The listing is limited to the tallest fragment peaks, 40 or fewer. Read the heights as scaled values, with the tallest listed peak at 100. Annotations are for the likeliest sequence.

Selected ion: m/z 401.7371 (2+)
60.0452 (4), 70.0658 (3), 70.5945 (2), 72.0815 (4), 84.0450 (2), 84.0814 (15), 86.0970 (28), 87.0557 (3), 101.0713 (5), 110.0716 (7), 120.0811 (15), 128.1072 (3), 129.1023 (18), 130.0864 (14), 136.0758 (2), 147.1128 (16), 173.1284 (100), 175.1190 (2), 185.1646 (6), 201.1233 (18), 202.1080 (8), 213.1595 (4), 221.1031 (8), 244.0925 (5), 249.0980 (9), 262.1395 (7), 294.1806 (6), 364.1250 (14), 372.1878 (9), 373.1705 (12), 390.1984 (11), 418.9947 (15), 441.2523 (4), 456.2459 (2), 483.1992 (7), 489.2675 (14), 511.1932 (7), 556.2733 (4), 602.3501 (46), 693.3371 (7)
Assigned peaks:
| m/z | ion |
|---|---|
| 147.1128 | y1 |
| 262.1395 | y2 |
| 390.1984 | y3 |
| 489.2675 | y4 |
| 602.3501 | y5 |
| 201.1233 | b2 |
| 129.1023 | y1-H2O |
| 130.0864 | y1-NH3 |
| 372.1878 | y3-H2O |
| 373.1705 | y3-NH3 |
| 60.0452 | a1 |
| 173.1284 | a2 |
| 185.1646 | int LV-CO |
| 213.1595 | int LV |
| 244.0925 | int QD |
| 456.2459 | int LVQD |
| 72.0815 | imm. V |
| 84.0450 | imm. Q-NH3 |
| 84.0814 | imm. K-NH3 |
| 86.0970 | imm. L/I |
| 101.0713 | imm. Q |
Top candidate: SILVQDK
Conf.: 99%
Molecular formula: C35H63N9O12; Calculated monoisotopic mass: 801.4596 Da; Matched intensity: 73%; Protein match: Hypothetical lipoprotein (Fjoh_1177, A5FKQ1); Residues: 42-48; Organism: Flavobacterium johnsoniae; Neutral mass: 801.460 Da; Order taken from the database: S1-I2

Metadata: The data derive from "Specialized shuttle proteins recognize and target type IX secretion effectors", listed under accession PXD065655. The sample under study is from Flavobacterium johnsoniae. Recorded for this sample: strain: CJ1827 (streptomycin-resistant derivative of ATCC 17061); material: cell lysate; medium: Casitone Yeast Extract (CYE); extract: anti-GFP co-immunoprecipitation after DSSO cross-linking. Proteolysis was carried out with trypsin. Instrument of acquisition: Q Exactive Plus. Charge deconvolution was applied to those fragments whose charge was readable.